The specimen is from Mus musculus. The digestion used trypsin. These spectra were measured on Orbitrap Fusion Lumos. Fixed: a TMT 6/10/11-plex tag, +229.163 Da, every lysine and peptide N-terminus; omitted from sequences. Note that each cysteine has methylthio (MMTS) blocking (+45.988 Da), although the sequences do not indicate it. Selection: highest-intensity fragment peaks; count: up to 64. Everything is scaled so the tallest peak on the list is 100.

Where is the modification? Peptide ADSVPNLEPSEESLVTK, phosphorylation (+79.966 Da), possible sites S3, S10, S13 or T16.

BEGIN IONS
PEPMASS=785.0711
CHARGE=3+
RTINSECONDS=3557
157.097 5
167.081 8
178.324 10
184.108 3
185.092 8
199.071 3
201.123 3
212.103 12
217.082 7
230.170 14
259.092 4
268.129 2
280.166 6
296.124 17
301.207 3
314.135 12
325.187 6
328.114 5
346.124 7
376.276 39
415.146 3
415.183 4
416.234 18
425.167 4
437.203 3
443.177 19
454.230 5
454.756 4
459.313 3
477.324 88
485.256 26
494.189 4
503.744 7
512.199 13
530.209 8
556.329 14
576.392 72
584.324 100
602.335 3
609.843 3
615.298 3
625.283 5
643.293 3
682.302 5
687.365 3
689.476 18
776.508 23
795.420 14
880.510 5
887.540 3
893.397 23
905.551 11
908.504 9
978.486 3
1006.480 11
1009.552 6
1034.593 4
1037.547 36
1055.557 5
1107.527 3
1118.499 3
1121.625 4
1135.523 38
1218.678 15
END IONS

There is a fit between b6 at 893.397, b8 at 1135.523 and y9 at 1218.678 and S3, and none between b6 at 893.397, b8 at 1135.523 and y9 at 1218.678 and S10. Agreement with y5 at 776.508, b6 at 893.397 and b8 at 1135.523 is found for S3 but not for S13. It is S3, and not T16, that fits y2 at 477.324, y3 at 576.392 and b8 at 1135.523. Answer: S3 (ADS[Phospho]VPNLEPSEESLVTK).

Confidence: 0.99
Assigned peaks: b4-H3PO4 584.32 | y2 477.32 | y3 576.39 | y1 376.28 | b8 1135.52 | b8-H3PO4 1037.55 | b3-H3PO4 485.26 | y5 776.51 | b6 893.40 | internal EPSE 443.18 | y4 689.48 | b2 416.23 | internal EPS-H2O 296.12 | y9 1218.68 | b6-H3PO4 795.42 | whole tag 230.17 | internal PN 212.10 | internal EPS 314.14 | b7 1006.48 | y6 905.55 | b7-H3PO4 908.50 | internal PS-H2O 167.08 | internal PS 185.09 | internal PSEES 530.21 | internal SEE 346.12 | internal SE 217.08 | internal PNL 325.19 | internal PS-CO 157.10 | b4 682.30 | internal PNLE 454.23 | internal SEE-H2O 328.11 | y7 1034.59 | y8 1121.63 | internal EE 259.09 | internal SE-H2O 199.07 | a8 1107.53 | b1 301.21 | internal PSEESL 643.29 | y9^2 609.84 | internal SL 201.12 | y6-H2O 887.54 | internal PN-CO 184.11 | y2-H2O 459.31 | a7 978.49 | b8-NH3 1118.50